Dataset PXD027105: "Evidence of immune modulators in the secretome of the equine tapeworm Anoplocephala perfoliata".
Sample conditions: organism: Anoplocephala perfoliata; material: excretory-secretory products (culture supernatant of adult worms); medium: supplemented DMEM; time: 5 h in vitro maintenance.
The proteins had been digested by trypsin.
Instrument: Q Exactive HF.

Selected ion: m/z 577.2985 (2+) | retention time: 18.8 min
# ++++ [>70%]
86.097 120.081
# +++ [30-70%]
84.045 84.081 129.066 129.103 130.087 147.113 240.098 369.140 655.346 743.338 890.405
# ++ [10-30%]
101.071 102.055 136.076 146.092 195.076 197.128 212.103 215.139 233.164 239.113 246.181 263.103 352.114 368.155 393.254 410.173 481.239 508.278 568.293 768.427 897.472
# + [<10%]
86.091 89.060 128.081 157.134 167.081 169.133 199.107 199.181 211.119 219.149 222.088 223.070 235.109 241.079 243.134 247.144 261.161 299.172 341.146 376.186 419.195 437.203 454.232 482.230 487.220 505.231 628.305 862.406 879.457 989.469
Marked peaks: {"147.113": "y1 +K", "246.181": "y2 +V", "393.254": "y3 +F", "508.278": "y4 +D", "655.346": "y5 +F", "768.427": "y6 +I", "897.472": "y7 +E", "129.103": "y1-H2O", "130.087": "y1-NH3", "879.457": "y7-H2O", "239.113": "b2-H2O", "240.098": "b2-NH3", "368.155": "b3-H2O", "369.140": "b3-NH3", "481.239": "b4-H2O", "482.230": "b4-NH3", "628.305": "b5-H2O", "743.338": "b6-H2O", "890.405": "b7-H2O", "989.469": "b8-H2O", "101.071": "a1", "568.293": "prec-H2O^2+", "215.139": "EI-CO internal", "219.149": "FV-CO internal", "233.164": "IF-CO internal", "235.109": "FD-CO internal", "243.134": "EI internal", "247.144": "FV internal", "261.161": "IF internal", "263.103": "FD internal", "376.186": "IFD internal", "410.173": "FDF internal", "505.231": "EIFD internal", "84.045": "immonium E-H2O", "84.081": "immonium K-NH3", "86.097": "immonium L/I", "102.055": "immonium E", "120.081": "immonium F"}
What it could be:
  QQEIFDFVK (prob. 99%)
Modified residues: none
Chemical formula: C54H80N12O16
Precursor error: +0.8 ppm
Cleavages seen: 7 of 8
Neutral mass: 1152.582 Da